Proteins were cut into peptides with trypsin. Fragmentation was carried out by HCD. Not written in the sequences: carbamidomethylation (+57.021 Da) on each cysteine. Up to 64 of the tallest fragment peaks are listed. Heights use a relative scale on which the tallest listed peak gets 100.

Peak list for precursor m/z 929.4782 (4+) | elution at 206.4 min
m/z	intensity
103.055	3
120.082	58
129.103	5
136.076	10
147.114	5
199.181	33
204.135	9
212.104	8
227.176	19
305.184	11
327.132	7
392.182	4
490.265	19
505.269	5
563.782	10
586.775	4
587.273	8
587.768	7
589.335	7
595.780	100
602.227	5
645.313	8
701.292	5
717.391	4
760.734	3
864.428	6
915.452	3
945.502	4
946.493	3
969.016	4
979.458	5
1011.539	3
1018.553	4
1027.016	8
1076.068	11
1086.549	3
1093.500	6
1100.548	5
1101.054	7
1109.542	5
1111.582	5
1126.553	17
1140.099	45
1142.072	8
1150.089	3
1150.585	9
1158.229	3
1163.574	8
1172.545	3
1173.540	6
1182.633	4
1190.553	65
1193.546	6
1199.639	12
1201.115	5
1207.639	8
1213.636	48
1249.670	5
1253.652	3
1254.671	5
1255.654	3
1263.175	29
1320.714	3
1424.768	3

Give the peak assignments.
  147.114 y1
  204.135 y2
  305.184 y3
  490.265 y5
  589.335 y6
  717.391 y7
  864.428 y8
  979.458 y9
  1093.500 y10
  1190.553 y11
  595.780 y11 2+
  645.313 y12 2+
  1163.574 y34 3+
  227.176 b2
  505.269 b4
  1253.652 b11
  969.016 b19 2+
  1018.553 b20 2+
  1076.068 b21 2+
  1111.582 b22 2+
  1140.099 b23 2+
  1213.636 b24 2+
  1263.175 b25 2+
  129.103 y1-H2O
  1126.553 y11-CH4SO
  1172.545 y11-H2O
  563.782 y11-CH4SO 2+
  586.775 y11-H2O 2+
  587.273 y11-NH3 2+
  1109.542 y22-NH3 2+
  915.452 b8-NH3
  199.181 a2
  212.104 int PN
  327.132 int PND
  392.182 int LYD
  602.227 int PNDM(+15.99)Q
  701.292 int PNDM(+15.99)QV
  120.082 F immonium
  136.076 Y immonium

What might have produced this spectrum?
#1 LLYDLADQLHAAVGASRAAVDAGFVPNDM(+15.99)QVGQTGK (0.99)

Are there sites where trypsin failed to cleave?
1; cleavage was missed after R17.

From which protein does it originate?
Electron transfer flavoprotein subunit alpha, mitochondrial (ETFA, P13804), residues 233 to 268.

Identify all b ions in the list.
b2, b4, b11, b19, b20, b21, b22, b23, b24 and b25.